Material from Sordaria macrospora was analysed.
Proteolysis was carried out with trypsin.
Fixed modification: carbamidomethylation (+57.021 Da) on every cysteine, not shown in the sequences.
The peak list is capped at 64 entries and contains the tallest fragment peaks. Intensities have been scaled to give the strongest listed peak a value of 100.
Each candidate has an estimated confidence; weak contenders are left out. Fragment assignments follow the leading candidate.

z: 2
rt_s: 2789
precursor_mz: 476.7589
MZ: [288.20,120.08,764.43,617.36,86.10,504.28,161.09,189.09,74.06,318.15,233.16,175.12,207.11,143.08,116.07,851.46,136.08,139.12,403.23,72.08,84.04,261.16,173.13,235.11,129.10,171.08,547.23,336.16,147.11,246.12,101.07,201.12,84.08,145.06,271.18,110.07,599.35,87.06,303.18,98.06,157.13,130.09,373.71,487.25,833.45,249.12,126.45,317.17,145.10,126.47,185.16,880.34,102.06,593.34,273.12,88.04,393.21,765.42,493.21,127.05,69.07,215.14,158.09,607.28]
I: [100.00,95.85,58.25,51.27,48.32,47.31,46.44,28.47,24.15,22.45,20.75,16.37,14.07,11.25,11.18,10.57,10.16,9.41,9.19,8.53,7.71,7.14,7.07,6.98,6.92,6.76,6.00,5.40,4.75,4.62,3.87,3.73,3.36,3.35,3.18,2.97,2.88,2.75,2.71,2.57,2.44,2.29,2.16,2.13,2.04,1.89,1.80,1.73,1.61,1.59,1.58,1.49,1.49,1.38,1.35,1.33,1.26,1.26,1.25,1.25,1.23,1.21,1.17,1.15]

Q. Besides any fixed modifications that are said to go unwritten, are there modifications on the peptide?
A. No, nothing to report.

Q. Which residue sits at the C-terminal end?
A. Arginine (R)

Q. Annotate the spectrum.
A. 175.12 y1 +R | 288.20 y2 +L | 403.23 y3 +D | 504.28 y4 +T | 617.36 y5 +L | 764.43 y6 +F | 851.46 y7 +S | 189.09 b2 +TS | 336.16 b3 +F | 158.09 y1-NH3 | 271.18 y2-NH3 | 487.25 y4-NH3 | 599.35 y5-H2O | 373.71 y6-H2O(2+) | 833.45 y7-H2O | 171.08 b2-H2O | 318.15 b3-H2O | 74.06 a1 | 161.09 a2 | 207.11 SF-CO internal | 215.14 LT internal | 233.16 FL-CO internal | 235.11 SF internal | 261.16 FL internal | 86.10 immonium L/I | 88.04 immonium D | 120.08 immonium F

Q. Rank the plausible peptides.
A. TSFLTDLR - very high

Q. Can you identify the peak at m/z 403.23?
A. m/z 403.23: y3, the last 3 residues (DLR), charge 1+.

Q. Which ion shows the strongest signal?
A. The ion y2 gives the peak at m/z 288.20; it corresponds to the last 2 residues (LR), charge 1+.